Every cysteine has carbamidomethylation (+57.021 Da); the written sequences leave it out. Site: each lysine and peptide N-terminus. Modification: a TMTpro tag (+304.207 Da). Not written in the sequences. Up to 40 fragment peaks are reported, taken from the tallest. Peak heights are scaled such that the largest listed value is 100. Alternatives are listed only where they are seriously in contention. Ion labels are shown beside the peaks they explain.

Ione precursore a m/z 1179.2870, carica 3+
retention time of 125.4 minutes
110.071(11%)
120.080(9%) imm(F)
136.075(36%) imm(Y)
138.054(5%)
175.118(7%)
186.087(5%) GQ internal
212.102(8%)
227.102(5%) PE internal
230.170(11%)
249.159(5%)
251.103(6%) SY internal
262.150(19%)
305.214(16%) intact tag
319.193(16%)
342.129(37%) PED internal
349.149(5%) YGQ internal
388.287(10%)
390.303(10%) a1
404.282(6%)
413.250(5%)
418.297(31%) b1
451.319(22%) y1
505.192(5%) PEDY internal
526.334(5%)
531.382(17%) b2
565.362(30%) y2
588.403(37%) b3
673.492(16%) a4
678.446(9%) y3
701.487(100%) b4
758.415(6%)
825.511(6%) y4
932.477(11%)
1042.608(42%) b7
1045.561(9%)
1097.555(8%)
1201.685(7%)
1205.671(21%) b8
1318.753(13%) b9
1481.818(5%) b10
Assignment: LLGLPEDYLYGQSTSYLTYNDFINK (prob. 99%)
Modifications: only the fixed ones
Monoisotopic mass: 3534.8419 Da
Mass error: -0.8 ppm
Explained intensity: 77%
Cleavages seen: 12 of 24
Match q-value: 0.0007
From protein: DNA topoisomerase 2-alpha (Top2a, Q01320)
Position in protein: 676-700
Taxon: Mus musculus

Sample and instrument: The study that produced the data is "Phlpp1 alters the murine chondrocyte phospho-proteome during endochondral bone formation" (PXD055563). Species of origin: Mus musculus. Recorded for this sample: material: chondrocytes; extract: total protein (unenriched); fraction: 01. Protease used: trypsin. Spectrometer: Orbitrap Fusion Lumos.